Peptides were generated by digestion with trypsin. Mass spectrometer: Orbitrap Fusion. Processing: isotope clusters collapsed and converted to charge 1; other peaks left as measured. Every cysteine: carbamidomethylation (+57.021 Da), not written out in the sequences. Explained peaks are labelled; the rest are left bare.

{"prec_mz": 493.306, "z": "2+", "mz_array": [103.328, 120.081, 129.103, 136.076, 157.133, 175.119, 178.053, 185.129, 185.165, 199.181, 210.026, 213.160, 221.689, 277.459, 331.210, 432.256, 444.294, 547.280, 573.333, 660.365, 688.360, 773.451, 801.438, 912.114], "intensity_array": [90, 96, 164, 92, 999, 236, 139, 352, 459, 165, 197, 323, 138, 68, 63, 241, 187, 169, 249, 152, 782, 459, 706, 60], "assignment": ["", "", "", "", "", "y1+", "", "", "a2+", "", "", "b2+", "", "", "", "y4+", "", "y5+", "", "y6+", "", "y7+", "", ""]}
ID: IVLLDGSIR, probability 0.99
Modified residues: none; Molecular formula: C44H80N12O13; Intensity explained: 31%; Bond coverage: 5 of 8